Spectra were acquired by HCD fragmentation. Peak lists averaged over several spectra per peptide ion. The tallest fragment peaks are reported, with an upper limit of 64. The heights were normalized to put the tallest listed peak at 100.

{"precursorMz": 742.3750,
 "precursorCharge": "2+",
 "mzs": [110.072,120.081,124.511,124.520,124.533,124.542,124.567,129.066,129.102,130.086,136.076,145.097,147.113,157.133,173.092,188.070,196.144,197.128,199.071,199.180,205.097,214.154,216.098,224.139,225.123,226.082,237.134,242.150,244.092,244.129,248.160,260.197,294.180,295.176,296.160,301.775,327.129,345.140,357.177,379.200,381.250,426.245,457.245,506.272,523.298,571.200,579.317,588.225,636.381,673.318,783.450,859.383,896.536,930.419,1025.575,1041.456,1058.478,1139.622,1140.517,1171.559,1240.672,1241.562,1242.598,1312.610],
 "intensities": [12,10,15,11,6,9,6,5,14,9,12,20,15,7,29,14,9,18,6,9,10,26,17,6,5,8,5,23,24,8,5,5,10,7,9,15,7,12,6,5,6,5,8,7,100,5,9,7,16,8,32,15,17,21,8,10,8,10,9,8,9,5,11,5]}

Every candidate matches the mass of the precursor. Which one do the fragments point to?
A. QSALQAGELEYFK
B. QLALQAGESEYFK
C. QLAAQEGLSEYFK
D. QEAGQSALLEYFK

Answer: B

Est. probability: 99%
Peak annotations: {"Imm-F": 120.081, "y1-18": 129.102, "y1-17": 130.086, "Imm-Y": 136.076, "y1": 147.113, "a2": 214.154, "b2-18": 224.139, "b2-17": 225.123, "b2": 242.150, "y2": 294.180, "b3-18": 295.176, "b3-17": 296.160, "int(AGES)": 345.140, "y3": 457.245, "y5": 673.318, "y7": 859.383, "y8": 930.419, "y9-17": 1041.456, "y9": 1058.478, "y10": 1171.559, "y11": 1242.598}